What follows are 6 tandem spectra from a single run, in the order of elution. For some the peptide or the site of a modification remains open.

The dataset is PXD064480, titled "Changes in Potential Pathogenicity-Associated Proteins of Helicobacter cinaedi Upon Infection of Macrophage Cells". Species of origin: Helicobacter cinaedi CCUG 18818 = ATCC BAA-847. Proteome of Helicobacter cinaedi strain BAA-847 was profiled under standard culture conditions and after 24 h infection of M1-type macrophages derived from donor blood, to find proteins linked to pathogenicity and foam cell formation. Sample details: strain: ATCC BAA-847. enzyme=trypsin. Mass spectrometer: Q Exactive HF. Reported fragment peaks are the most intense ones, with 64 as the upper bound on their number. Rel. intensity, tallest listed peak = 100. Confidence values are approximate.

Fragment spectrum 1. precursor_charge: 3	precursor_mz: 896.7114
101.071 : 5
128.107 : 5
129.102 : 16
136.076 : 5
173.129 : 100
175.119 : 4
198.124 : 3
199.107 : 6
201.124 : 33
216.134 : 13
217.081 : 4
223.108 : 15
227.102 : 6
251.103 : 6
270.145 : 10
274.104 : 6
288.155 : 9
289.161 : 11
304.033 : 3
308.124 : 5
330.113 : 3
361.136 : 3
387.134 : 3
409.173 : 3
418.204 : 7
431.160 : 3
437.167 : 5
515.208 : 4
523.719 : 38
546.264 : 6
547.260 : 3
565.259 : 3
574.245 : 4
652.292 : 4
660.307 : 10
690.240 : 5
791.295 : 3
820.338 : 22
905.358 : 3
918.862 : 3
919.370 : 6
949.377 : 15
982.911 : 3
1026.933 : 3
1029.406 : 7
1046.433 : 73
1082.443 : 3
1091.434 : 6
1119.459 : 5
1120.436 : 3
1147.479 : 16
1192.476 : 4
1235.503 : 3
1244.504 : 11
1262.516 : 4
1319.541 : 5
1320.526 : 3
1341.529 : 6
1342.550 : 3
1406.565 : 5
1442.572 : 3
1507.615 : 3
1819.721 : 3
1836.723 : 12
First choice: unknown

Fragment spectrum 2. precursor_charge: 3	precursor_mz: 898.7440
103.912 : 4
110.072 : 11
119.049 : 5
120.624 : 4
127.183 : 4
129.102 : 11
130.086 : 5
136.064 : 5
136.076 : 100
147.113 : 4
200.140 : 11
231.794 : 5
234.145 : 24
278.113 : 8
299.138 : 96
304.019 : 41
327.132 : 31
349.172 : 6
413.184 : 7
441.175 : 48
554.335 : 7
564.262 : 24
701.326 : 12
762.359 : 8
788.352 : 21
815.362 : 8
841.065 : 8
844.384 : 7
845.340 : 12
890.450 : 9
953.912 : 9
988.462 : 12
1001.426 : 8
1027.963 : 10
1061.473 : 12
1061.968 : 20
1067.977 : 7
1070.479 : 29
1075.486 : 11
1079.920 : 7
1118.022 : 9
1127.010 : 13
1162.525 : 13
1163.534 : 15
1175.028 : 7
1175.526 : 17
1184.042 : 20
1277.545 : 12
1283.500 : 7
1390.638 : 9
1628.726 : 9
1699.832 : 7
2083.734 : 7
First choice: YYNLSESHAHTLDSSSLSHSQDSK isolated at M+1
Match confidence: near certain
Close rivals: none
Elemental formula: C113H169N33O44
Marked peaks:
mz,ion
110.072,imm(H)
129.102,y1-H2O
130.086,y1-NH3
136.076,imm(Y)
147.113,y1
234.145,y2
278.113,YN internal
299.138,a2
327.132,b2
349.172,y3
413.184,a3
441.175,b3
564.262,y5
701.326,y6
788.352,y7
844.384,b15-H2O 2+
953.912,y18-NH3 2+
988.462,y9
1061.473,y20-H2O 2+
1061.968,y20-NH3 2+
1070.479,y20 2+
1075.486,y10
1118.022,y21-H2O 2+
1127.010,y21 2+
1162.525,y11
1163.534,y11 isotope
1175.028,y22-H2O 2+
1175.526,y22-NH3 2+
1184.042,y22 2+
1277.545,y12
1390.638,y13
1628.726,y15

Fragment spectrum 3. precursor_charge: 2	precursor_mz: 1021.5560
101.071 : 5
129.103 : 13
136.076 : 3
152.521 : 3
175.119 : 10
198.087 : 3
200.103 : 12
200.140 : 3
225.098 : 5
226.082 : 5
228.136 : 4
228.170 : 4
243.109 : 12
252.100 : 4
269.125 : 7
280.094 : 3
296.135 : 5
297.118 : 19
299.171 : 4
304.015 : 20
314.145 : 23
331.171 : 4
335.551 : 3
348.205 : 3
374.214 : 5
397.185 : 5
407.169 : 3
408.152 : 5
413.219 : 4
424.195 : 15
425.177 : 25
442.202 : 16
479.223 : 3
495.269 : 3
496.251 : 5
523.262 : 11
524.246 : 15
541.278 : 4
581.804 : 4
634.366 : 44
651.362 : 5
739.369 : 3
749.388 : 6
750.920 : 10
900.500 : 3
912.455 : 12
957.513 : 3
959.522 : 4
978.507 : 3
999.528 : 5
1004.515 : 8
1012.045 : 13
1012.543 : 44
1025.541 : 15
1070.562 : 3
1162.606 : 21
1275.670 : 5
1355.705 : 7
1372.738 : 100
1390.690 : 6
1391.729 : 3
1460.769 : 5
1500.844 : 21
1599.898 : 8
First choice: QNAQVKPIHLYDFLAQR isolated at M+1
Match confidence: near certain
Close rivals: none
Elemental formula: C93H145N27O25
Marked peaks:
mz,ion
101.071,a1
136.076,imm(Y)
175.119,y1
200.103,AQ internal
200.140,QV-CO internal
225.098,b2-H2O
226.082,b2-NH3
228.136,QV internal
228.170,VK internal
243.109,b2
296.135,b3-H2O
297.118,b3-NH3
299.171,AQV internal
314.145,b3
348.205,PIH internal
374.214,y3
424.195,b4-H2O
425.177,b4-NH3
442.202,b4
523.262,b5-H2O
524.246,b5-NH3
541.278,b5
581.804,y9 2+
634.366,y5
651.362,b6-H2O
749.388,y6
750.920,y12 2+
912.455,y7
999.528,b9-NH3
1012.045,prec-H2O 2+
1012.543,prec-NH3 2+
1025.541,y8
1162.606,y9
1275.670,y10
1355.705,y11-NH3
1372.738,y11
1500.844,y12
1599.898,y13

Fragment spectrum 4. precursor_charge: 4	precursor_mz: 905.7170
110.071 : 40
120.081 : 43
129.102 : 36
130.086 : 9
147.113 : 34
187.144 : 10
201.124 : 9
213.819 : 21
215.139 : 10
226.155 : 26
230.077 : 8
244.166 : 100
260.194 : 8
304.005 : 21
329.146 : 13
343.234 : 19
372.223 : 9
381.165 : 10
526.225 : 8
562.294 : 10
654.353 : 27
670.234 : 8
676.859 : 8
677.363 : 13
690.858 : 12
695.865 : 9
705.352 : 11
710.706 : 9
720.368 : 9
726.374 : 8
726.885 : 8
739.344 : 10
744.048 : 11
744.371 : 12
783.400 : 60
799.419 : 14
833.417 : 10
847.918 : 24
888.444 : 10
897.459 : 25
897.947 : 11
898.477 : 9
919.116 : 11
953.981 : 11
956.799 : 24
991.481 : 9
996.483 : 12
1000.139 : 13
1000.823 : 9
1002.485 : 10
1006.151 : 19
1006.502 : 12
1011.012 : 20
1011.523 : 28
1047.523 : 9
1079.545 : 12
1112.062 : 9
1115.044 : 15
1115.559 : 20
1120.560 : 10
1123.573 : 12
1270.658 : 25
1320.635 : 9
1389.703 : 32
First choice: TPLRADEPKDSGIAQDVLNHAPNAQDNFFIVPK isolated at M+2
Match confidence: very likely
Close rivals: none
Elemental formula: C160H249N45O51
Marked peaks:
mz,ion
110.071,imm(H)
120.081,imm(F)
129.102,y1-H2O
130.086,y1-NH3
147.113,y1
226.155,y2-H2O
230.077,DN internal
244.166,y2
343.234,y3
526.225,PNAQD internal
562.294,b10 2+
654.353,b6
690.858,b13 2+
726.374,b14 2+
783.400,b7
799.419,y14 2+
847.918,b16 2+
888.444,b17-H2O 2+
897.459,b17 2+
953.981,b18 2+
956.799,b27 3+
1011.012,b19 2+
1011.523,y18-NH3 2+
1079.545,b20 2+
1123.573,b10
1389.703,y12

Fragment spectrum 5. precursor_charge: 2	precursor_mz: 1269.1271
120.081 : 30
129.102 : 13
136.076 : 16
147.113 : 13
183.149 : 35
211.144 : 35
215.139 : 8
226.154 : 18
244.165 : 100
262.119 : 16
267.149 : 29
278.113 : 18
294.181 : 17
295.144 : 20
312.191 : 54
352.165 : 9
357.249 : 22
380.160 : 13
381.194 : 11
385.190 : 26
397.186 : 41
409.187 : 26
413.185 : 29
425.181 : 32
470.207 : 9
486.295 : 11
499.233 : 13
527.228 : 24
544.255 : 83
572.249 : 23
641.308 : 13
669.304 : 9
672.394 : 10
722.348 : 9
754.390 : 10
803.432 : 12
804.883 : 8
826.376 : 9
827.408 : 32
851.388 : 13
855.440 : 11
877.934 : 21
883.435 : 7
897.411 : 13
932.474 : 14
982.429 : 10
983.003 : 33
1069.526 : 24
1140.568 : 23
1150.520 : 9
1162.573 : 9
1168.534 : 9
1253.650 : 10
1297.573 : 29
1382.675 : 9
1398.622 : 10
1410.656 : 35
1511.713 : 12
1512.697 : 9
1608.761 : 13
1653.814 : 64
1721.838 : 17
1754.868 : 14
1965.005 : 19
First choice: FFGGYPITPSSEIAHEMSVELPK isolated at M+1
Match confidence: near certain
Close rivals: none
Elemental formula: C117H174N26O35S
Marked peaks:
mz,ion
120.081,imm(F)
129.102,y1-H2O
136.076,imm(Y)
147.113,y1
183.149,PI-CO internal
211.144,PI internal
215.139,IT internal
226.154,y2-H2O
244.165,y2
262.119,FGG internal
267.149,a2
278.113,GGY internal
294.181,PIT-H2O internal
295.144,b2
312.191,PIT internal
352.165,b3
357.249,y3
381.194,a4
409.187,b4
425.181,FGGY internal
486.295,y4
544.255,a5
572.249,b5
641.308,a6
669.304,b6
672.394,y6
803.432,y7
827.408,y15 2+
855.440,a8
877.934,y16 2+
883.435,b8
932.474,y8
983.003,y18 2+
1069.526,y9
1140.568,y10
1253.650,y11
1653.814,y15
1754.868,y16
1965.005,y18

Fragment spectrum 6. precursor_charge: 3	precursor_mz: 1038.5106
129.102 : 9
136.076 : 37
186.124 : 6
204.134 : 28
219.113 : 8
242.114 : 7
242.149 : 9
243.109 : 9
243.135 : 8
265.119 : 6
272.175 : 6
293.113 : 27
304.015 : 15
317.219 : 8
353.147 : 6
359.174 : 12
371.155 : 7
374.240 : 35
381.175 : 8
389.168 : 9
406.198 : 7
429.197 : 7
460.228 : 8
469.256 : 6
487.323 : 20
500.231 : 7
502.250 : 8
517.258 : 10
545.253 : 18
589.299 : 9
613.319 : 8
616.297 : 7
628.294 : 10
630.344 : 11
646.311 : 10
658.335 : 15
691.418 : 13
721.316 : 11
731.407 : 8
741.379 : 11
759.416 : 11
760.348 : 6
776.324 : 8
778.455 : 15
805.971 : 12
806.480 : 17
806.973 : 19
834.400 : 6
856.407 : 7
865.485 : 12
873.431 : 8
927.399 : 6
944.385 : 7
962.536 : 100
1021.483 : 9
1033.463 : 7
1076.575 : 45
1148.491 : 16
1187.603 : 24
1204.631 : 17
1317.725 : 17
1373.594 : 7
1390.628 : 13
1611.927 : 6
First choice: ASTELNC(cam)SVADLEYEIIQNPSSGFLGLGK isolated at M+1
Match confidence: near certain
Close rivals: none
Elemental formula: C135H214N34O48S
Marked peaks:
mz,ion
129.102,y1-H2O
136.076,imm(Y)
186.124,y2-H2O
204.134,y2
242.114,b3-H2O
242.149,IQ internal
243.109,QN internal
243.135,EL internal
265.119,EY-CO internal
293.113,EY internal
317.219,y3
371.155,b4-H2O
374.240,y4
389.168,b4
406.198,LEY internal
429.197,ADLE internal
487.323,y5
502.250,b5
589.299,PSSGFL internal
616.297,b6
691.418,y7
776.324,b7
778.455,y8
865.485,y9
962.536,y10
1033.463,b10
1076.575,y11
1148.491,b11
1187.603,y12-NH3
1204.631,y12
1317.725,y13
1373.594,b13-NH3
1390.628,b13